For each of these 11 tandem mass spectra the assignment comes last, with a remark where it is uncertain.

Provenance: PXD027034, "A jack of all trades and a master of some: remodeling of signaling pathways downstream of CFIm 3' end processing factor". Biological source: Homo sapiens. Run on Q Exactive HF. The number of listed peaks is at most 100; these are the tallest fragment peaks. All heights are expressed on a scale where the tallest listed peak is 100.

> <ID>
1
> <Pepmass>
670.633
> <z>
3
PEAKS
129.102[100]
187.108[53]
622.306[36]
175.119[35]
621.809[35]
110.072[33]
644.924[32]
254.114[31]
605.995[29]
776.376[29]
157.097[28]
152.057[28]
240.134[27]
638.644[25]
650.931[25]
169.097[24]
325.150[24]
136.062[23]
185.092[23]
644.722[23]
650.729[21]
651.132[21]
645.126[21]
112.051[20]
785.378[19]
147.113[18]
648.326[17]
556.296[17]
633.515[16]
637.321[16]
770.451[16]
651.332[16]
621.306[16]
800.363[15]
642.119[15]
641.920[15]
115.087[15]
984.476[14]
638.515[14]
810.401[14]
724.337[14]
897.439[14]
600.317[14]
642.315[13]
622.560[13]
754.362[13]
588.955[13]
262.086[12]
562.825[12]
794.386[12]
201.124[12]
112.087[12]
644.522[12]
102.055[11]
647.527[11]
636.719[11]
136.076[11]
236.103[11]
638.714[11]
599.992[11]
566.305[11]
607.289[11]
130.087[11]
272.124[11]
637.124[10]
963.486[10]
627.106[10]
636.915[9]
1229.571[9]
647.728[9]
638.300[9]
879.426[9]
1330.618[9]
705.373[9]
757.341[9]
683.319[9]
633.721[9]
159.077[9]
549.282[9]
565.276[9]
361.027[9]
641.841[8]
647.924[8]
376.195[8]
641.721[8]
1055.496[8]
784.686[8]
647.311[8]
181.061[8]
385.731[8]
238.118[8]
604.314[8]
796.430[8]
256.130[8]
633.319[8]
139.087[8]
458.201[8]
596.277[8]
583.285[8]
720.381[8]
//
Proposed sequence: SPSAPAATSSASSSTSS[+79.9663]YKR, uncertain; or SPSAPAATSSASSSTS[+79.9663]SYKR, outside chance; or SPSAPAATSSASSS[+79.9663]TSSYKR, outside chance; or SPSAPAATSSASSST[+79.9663]SSYKR, outside chance
Protein's organism: Homo sapiens
Labelled peaks under the best match: y1 = 175.119, b2 = 185.092, b3 = 272.124, b8 = 683.319, y5-H3PO4 = 622.306, y7-H3PO4 = 810.401, y8-H3PO4 = 897.439, y9-H3PO4 = 984.476, y10-H3PO4 = 1055.496, y12-H3PO4 = 1229.571, y13-H3PO4 = 1330.618, y16-H3PO4²⁺ = 785.378, b3-H2O = 254.114, b4-H2O = 325.150, a2 = 157.097, imm. R-NH3 = 112.087, imm. Y = 136.076

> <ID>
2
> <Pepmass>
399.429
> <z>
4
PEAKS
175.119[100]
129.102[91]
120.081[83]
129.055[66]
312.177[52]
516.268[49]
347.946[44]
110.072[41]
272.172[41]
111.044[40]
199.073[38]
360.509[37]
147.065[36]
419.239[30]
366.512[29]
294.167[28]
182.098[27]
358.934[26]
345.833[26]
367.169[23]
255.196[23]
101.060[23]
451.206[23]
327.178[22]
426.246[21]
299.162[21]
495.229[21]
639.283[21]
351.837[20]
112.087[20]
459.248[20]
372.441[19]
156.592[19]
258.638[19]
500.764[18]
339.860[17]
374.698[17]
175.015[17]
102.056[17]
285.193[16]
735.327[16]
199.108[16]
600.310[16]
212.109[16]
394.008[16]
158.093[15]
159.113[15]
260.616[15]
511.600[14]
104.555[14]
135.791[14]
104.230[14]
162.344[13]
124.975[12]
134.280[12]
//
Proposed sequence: unknown

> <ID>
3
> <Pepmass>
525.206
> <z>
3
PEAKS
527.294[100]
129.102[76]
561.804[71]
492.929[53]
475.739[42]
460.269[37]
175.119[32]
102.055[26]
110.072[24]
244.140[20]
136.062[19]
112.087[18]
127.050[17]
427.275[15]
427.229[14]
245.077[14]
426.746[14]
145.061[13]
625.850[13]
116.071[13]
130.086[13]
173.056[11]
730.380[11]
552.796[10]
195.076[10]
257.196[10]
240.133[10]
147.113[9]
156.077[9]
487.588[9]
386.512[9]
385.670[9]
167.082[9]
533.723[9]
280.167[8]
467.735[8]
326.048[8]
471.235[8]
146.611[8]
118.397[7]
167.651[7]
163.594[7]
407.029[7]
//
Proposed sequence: no peptide assigned

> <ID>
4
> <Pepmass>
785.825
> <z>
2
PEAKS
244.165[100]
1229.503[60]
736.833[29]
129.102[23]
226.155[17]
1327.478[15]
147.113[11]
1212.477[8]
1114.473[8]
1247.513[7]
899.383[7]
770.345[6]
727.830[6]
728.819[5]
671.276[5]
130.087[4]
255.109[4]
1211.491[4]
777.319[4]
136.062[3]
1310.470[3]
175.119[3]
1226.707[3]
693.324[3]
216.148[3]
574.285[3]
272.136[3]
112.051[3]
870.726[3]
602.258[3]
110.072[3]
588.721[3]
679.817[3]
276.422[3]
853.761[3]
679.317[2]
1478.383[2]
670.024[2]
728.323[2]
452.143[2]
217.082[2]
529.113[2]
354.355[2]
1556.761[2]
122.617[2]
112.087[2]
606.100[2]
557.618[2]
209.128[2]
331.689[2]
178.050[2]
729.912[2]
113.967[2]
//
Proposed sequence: no confident match

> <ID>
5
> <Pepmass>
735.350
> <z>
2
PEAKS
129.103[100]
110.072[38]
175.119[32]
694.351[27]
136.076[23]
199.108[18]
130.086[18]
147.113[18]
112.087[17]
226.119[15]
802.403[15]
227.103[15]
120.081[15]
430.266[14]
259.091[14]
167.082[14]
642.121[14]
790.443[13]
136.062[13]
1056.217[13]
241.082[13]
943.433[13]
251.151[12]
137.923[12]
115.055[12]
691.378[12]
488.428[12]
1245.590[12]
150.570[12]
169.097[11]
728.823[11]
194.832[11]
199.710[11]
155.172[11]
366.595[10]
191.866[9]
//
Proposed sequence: none found

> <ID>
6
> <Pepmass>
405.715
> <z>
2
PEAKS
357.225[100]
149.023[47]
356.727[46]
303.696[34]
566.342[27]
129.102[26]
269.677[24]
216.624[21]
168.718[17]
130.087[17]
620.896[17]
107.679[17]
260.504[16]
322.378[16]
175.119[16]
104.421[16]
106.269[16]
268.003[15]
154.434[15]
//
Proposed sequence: no reliable match

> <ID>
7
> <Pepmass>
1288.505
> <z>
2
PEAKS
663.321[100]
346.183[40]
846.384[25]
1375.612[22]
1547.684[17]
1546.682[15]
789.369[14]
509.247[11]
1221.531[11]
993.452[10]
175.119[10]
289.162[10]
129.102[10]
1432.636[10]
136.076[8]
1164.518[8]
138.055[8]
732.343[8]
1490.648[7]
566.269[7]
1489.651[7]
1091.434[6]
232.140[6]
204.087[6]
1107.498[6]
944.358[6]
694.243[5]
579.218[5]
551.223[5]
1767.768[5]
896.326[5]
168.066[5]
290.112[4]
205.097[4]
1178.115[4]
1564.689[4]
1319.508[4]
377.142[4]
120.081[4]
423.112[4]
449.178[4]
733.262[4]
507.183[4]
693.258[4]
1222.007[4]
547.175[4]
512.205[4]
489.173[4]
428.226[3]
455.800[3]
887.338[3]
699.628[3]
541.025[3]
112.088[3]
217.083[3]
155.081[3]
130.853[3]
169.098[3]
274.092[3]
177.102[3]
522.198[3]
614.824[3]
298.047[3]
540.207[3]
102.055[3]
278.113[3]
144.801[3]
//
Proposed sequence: no peptide assigned

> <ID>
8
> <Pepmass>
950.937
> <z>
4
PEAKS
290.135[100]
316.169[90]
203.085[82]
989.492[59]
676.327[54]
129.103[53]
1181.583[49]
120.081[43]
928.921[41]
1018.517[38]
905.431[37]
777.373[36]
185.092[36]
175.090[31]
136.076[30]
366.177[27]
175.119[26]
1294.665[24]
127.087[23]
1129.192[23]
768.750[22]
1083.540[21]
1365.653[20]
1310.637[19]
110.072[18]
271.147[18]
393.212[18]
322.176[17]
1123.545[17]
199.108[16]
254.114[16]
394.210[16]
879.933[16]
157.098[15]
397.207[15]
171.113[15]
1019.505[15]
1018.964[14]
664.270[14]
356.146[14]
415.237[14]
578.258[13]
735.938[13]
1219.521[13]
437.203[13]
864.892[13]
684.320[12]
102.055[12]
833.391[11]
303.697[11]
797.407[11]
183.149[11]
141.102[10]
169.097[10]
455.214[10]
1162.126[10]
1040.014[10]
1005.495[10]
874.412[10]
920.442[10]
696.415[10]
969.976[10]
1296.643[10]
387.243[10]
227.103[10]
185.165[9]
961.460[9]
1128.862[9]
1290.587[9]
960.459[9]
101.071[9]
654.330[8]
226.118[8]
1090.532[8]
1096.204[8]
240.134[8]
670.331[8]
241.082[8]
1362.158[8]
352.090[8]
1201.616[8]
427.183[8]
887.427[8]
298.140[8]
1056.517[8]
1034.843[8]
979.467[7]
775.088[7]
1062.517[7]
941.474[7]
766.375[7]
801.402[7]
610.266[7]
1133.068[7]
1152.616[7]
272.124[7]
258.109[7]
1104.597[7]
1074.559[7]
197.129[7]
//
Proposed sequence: unknown

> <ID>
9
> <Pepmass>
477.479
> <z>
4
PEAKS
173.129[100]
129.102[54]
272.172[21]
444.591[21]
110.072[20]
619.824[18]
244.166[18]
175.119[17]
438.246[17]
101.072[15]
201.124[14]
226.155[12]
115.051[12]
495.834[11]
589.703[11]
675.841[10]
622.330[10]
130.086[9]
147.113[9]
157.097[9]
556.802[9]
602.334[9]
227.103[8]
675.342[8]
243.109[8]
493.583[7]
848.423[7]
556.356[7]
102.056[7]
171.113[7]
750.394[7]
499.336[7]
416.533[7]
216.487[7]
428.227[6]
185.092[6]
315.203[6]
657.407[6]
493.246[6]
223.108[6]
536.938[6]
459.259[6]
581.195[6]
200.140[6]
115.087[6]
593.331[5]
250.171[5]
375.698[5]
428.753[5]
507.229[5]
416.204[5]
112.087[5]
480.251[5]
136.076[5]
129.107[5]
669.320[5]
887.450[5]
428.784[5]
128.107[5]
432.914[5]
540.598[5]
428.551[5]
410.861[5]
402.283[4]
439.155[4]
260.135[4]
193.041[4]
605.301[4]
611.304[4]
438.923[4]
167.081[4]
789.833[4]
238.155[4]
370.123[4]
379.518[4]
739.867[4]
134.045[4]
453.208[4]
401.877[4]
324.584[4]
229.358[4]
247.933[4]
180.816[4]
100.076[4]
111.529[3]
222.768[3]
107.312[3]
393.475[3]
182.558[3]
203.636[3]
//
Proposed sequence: SLGGQQGS[+79.9663]PKHGPHSGAPK, secure
PTMs: phosphorylation on S8
Chemical formula: C77H124N27O28P
Calculated mass: 1905.8847 Da
Protein's organism: Homo sapiens
Order taken from the database: S1-L2, G3-S8, P9-K10, G12-H14, S15-G16
Labelled peaks: y1 = 147.113, y2 = 244.166, y3 = 315.203, y5 = 459.259, y8 = 750.394, y8²⁺ = 375.698, y9 = 887.450, y11²⁺ = 556.802, b2 = 201.124, y1-H2O = 129.102, y1-NH3 = 130.086, y2-H2O = 226.155, y13-H3PO4²⁺ = 619.824, b14-H3PO4²⁺ = 675.841, a2 = 173.129, internal-GGQ = 243.109, imm. Q = 101.072, imm. H = 110.072

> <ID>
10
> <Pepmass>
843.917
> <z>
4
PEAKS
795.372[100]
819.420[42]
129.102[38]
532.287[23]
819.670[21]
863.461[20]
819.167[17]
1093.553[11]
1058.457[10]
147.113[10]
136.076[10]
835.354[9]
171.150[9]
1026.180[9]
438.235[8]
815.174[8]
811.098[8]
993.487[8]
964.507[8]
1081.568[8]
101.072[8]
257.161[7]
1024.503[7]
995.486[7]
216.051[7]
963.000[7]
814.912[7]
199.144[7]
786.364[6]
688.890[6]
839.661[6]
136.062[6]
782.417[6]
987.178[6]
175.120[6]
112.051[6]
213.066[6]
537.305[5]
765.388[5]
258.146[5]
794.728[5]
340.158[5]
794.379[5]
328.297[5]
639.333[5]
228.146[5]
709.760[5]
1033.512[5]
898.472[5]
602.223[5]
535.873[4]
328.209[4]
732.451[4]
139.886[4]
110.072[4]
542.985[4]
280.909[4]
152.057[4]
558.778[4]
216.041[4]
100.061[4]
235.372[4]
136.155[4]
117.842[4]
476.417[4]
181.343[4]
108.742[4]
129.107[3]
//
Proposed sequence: unknown

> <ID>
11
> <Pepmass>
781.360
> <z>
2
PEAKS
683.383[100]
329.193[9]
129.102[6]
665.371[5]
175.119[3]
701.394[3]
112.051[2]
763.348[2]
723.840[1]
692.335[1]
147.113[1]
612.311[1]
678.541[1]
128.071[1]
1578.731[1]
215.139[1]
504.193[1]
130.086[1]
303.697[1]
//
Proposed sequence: no reliable match